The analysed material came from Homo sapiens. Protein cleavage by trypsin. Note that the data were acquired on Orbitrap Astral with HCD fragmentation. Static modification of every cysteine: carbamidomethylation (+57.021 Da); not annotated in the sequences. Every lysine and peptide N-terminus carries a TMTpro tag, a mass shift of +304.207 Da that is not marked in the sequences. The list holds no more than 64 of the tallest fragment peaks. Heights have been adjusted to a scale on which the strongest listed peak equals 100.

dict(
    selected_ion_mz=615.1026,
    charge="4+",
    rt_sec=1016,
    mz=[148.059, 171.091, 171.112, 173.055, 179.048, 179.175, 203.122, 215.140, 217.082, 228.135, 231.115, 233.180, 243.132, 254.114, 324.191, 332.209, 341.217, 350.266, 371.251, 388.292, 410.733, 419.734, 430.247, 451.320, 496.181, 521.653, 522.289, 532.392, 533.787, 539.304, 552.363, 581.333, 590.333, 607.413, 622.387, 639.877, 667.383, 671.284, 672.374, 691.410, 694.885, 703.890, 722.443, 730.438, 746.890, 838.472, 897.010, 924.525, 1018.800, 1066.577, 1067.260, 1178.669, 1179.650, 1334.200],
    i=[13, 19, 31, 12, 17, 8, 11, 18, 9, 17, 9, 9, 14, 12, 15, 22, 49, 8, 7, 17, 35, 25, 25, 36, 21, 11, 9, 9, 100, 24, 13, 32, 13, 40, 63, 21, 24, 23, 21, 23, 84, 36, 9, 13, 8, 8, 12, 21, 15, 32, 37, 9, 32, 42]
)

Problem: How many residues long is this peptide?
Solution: The peptide is 17 residues long.

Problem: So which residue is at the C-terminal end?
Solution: K, that is, lysine.

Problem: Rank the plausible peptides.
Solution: LGFSEVELVQMVVDGVK 0.99

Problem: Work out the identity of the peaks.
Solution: 451.320 -> y1+; 607.413 -> y3+; 722.443 -> y4+; 590.333 -> y8++; 639.877 -> y9++; 622.387 -> b3+; 838.472 -> b5+; 1066.577 -> b7+; 1179.650 -> b8+; 581.333 -> y8-H2O++; 691.410 -> b4-H2O+; 341.217 -> internal LVQ

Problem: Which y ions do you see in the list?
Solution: y1, y3, y4, y8 and y9.